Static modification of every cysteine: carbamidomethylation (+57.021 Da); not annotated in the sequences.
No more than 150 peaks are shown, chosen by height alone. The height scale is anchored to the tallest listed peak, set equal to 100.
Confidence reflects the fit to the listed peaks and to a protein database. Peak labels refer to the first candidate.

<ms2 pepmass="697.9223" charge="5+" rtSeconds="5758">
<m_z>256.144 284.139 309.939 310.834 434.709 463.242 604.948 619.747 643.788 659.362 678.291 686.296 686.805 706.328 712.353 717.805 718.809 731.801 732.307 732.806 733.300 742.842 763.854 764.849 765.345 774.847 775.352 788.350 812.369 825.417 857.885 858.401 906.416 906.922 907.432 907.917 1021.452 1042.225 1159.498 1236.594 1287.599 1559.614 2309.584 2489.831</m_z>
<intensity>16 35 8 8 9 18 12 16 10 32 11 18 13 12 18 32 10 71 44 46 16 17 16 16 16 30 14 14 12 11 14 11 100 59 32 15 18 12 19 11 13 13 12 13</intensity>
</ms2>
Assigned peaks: [(463.24, "y3"), (659.36, "y5"), (906.42, "y7"), (1021.45, "y8"), (643.79, "y10 2+"), (857.89, "y13 2+"), (731.80, "b12 2+"), (788.35, "b13 2+"), (256.14, "int PW-CO"), (284.14, "int PW"), (732.31, "b12 2+ isotope"), (732.81, "b12 2+ 2nd isotope")]
Best candidate: (pyro)-QLPCNHLFHDGCIVPWLEQHDSCPVCRK
ID confidence: good, 90%
Also possible: nothing close
Formula: C151H225N45O43S4; Matched intensity: 44%; Protein match: E3 ubiquitin-protein ligase RNF126 (RNF126, Q9BV68); Residues: 244-271; Protein's organism: Homo sapiens

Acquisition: The sample analysed here came from Homo sapiens. Recorded for this sample: material: cultured cells; fraction: HILIC fraction 13. Proteolysis was carried out with trypsin. Fragmentation technique: HCD.